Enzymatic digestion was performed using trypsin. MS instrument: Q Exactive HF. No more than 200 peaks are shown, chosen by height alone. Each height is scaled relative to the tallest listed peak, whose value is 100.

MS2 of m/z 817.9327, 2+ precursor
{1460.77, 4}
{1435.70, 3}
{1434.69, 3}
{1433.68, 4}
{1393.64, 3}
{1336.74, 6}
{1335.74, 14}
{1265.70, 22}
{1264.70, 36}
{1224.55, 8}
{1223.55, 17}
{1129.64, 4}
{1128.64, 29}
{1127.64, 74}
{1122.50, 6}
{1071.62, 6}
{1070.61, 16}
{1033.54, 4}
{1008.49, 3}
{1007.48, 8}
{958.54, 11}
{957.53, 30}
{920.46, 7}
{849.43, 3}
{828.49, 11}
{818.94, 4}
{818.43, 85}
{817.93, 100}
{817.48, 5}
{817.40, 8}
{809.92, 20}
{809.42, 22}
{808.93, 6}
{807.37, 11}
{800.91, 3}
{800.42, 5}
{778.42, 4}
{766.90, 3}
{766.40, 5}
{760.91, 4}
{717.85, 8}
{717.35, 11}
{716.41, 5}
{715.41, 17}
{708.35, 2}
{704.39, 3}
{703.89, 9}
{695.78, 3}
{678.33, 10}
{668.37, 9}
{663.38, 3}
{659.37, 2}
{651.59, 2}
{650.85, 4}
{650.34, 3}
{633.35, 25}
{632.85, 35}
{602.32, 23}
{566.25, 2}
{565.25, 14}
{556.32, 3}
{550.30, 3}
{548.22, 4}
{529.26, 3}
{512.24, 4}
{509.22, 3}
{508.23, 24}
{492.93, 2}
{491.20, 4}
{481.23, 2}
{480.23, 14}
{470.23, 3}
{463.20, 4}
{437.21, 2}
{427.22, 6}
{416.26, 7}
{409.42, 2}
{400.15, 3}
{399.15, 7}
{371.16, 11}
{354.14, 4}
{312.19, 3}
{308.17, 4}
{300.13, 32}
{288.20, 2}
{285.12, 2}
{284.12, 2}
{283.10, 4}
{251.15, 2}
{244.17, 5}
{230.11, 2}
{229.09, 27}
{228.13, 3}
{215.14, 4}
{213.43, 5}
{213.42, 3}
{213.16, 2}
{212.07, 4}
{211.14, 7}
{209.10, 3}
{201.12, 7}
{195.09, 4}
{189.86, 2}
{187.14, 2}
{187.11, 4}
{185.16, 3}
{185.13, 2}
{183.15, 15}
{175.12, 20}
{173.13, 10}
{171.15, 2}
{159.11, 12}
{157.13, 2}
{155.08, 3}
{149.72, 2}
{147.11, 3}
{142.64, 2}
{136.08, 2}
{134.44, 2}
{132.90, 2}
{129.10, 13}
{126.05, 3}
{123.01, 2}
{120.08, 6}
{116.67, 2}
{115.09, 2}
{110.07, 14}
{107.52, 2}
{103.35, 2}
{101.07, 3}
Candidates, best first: not identified